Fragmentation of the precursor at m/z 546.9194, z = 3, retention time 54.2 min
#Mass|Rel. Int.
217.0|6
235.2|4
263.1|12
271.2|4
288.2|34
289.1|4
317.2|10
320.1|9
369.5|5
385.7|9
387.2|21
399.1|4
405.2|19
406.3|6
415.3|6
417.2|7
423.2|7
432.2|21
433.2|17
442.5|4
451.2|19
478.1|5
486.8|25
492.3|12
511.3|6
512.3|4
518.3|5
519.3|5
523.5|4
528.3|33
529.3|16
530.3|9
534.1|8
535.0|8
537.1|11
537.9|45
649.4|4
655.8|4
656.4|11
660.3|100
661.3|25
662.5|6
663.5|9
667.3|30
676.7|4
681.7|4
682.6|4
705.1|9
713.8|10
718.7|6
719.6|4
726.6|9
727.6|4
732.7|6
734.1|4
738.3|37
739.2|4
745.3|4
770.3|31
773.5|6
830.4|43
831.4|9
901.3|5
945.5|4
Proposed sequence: IVEDAQNMADEFTR (0.99)
PTMs: none
Intensity explained: 34%
Cleavages seen: 7 of 13
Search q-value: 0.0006
Taxon: Butyrivibrio fibrisolvens
Measured neutral mass: 1637.736 Da
Order taken from the database: I1-V2, E3-A5, D10-E11, F12-R14
Matched peaks: y3 = 423.2, y5 = 667.3, y6 = 738.3, y8++ = 492.3, y12++ = 713.8, b5 = 528.3, b6 = 656.4, b7 = 770.3, b7++ = 385.7, b8 = 901.3, b8++ = 451.2, b9++ = 486.8, y3-H2O = 405.2, y12-H2O++ = 705.1, b5 M+1 = 529.3, y6 M+1 = 739.2

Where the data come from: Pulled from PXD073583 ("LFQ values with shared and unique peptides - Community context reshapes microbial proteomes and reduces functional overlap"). Experimental condition: medium: YCFA medium. Proteolysis was carried out with trypsin. These are CID spectra. MS2 resolution: low (0.5 m/z tolerance).